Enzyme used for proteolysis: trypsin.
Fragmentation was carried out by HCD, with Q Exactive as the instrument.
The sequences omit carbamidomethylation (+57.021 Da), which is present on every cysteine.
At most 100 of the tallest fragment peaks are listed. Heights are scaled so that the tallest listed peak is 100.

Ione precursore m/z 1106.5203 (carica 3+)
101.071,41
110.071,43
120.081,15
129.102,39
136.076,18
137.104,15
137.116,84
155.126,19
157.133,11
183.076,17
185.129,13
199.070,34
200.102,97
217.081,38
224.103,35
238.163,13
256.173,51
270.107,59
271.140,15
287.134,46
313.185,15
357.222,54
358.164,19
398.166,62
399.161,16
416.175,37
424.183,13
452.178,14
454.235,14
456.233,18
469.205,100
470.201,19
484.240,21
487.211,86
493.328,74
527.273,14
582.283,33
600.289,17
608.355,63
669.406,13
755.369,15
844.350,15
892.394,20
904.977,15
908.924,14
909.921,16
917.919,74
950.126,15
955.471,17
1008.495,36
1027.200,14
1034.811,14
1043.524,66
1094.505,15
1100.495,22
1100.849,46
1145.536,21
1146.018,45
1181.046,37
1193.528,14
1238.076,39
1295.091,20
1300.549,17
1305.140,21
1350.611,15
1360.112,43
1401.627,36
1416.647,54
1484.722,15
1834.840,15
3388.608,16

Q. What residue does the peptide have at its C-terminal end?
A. Lysine (K)

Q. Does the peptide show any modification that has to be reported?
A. Yes, record a heavy SILAC label on K13, a heavy SILAC label on K28 and a heavy SILAC label on K31.

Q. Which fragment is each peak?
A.
ion	m/z
immonium Q	101.071
immonium H	110.071
immonium F	120.081
y1-18	137.116
y1	155.126
internal AI-28	157.133
internal AI	185.129
b2-18	199.070
internal AQ	200.102
b2	217.081
y2-18	238.163
y2	256.173
b3-18	270.107
internal AQA	271.140
internal SAQ	287.134
internal QAI	313.185
y3	357.222
b4-18	398.166
b4	416.175
internal DK[+8.0142]TT	454.235
internal GFK[+8.0142]D	456.233
b5-18	469.205
b5	487.211
y4	493.328
b6-18	582.283
b6	600.289
y5	608.355
b8	844.350
y17-18^2	908.924
y17^2	917.919
y8	955.471
parent-17^3	1100.849
y21^2	1145.536
y22^2	1181.046
y24^2	1295.091
y25-18^2	1350.611
y12	1401.627
y17	1834.840

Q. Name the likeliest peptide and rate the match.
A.
#1 ESAQAIEDLAGFK[+8.0142]DPAAGHTEESMTDDK[+8.0142]TTK[+8.0142]	99%

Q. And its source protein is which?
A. Proliferation marker protein Ki-67 (MKI67, P46013), residues 2792 to 2822.

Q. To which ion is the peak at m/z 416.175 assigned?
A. The peak at m/z 416.175 comes from b4, that is, the first 4 residues (ESAQ), charge 1+.

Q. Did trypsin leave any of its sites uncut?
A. No missed cleavages.